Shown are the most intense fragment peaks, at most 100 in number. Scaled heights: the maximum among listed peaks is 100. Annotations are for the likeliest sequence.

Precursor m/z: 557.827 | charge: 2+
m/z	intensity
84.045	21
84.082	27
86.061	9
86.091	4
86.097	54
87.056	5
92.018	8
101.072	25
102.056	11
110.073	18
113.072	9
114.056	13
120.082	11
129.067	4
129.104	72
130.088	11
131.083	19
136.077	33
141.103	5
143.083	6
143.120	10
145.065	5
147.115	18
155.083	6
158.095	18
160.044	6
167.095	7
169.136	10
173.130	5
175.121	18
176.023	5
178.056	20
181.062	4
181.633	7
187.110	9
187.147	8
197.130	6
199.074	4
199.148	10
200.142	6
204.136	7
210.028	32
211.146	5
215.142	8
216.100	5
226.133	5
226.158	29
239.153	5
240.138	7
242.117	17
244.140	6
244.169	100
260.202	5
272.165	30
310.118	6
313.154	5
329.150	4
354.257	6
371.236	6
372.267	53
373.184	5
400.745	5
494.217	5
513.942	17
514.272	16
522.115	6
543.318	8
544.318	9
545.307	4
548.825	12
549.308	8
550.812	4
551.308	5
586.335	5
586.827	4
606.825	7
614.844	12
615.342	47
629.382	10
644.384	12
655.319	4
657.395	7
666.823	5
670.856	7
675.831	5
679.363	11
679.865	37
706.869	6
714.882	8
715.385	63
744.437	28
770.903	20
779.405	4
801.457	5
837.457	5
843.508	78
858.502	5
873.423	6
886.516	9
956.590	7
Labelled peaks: y1 (147.12), y3 (372.27), y5 (544.32), y7 (744.44), y8 (843.51), y9 (956.59), b2 (272.17), b3 (371.24), y1-18 (129.10), y1-17 (130.09), y3-18 (354.26), a1 (131.08), a2 (244.17), immonium K-17 (84.08), immonium L/I (86.10)
Best match: (cam)-TIVSIGDPKK
ID confidence: 65%
Precursor neutral mass: 1113.639 Da

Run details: In terms of species, the sample is from Mus musculus. Sample details: material: keratinocytes; genotype: Cre-inducible TurboID-MAP3K1 transgenic. Digested with trypsin. The peptide ions were fragmented by HCD; the mass spectrometer was Orbitrap Eclipse.